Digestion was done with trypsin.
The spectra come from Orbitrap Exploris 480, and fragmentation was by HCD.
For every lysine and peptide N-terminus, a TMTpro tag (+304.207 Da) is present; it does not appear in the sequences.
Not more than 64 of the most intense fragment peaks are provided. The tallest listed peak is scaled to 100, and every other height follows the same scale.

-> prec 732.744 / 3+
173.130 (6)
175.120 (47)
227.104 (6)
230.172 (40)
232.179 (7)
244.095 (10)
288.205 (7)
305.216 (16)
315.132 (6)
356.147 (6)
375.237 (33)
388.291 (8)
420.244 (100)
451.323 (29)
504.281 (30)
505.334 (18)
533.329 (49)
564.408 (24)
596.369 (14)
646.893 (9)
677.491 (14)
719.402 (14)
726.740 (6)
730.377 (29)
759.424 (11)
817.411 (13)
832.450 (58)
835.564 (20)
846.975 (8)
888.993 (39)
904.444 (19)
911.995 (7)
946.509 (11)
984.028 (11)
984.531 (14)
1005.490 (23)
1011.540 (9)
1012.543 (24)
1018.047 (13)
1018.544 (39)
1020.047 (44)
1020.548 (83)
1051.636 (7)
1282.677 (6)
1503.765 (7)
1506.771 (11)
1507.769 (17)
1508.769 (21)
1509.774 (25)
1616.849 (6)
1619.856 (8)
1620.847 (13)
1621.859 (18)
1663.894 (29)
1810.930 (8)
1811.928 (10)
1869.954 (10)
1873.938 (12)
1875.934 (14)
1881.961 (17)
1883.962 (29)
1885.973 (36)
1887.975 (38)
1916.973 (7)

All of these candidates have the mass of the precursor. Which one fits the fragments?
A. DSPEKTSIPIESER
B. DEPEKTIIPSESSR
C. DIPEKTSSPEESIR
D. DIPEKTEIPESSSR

Result: C, DIPEKTSSPEESIR.

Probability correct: 0.99
Fragment assignments: 420.244 b1; 832.450 y12(2+); 533.329 b2; 175.120 y1; 888.993 y13(2+); 375.237 y3; 504.281 y4; 730.377 y6; 1663.894 y12; 1005.490 y9; 904.444 y8; 505.334 a2; 305.216 intact tag; 719.402 y10(2+); 596.369 b5(2+); 817.411 y7; 759.424 b4; 646.893 b6(2+); 846.975 b10(2+); 288.205 y2; 726.740 prec-H2O(3+); 227.104 int PE; 356.147 int PEE